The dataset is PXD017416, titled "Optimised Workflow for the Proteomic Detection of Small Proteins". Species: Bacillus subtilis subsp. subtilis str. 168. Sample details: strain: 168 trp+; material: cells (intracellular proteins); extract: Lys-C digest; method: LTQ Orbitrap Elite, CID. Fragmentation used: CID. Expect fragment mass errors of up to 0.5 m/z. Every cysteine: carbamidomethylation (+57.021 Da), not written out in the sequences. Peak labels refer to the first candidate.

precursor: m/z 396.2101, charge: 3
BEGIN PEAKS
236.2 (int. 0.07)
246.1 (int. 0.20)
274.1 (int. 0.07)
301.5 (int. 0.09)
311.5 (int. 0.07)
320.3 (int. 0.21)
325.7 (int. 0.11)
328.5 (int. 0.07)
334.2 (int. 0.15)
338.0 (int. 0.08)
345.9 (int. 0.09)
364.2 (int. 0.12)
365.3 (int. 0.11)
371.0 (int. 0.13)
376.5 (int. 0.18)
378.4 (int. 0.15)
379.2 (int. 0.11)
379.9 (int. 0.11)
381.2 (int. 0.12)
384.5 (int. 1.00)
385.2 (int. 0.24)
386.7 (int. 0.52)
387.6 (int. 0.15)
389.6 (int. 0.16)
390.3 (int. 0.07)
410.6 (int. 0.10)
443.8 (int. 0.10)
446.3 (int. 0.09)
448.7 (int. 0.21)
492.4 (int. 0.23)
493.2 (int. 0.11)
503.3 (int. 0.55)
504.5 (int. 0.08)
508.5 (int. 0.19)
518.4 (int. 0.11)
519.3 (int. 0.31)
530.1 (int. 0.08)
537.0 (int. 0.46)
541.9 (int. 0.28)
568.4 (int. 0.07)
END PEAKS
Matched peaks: 446.3 (y4), 503.3 (y5 +G), 443.8 (y8^2 +RQV), 508.5 (y9^2 +E), 537.0 (y10^2 +G), 390.3 (p-H2O^3), 504.5 (y5 iso1)
Candidate peptides: {"NGERQVGEVAK": "95%"}
Elemental formula: C48H83N17O18
Theoretical neutral mass: 1185.6102 Da
Intensity explained: 21%
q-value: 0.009
Protein: Chaperone protein DnaK (dnaK, P17820)
Residues: 44-54
Species: Bacillus subtilis
Precursor neutral mass: 1185.608 Da
Order not shown by the fragments: R4-V6, E8-K11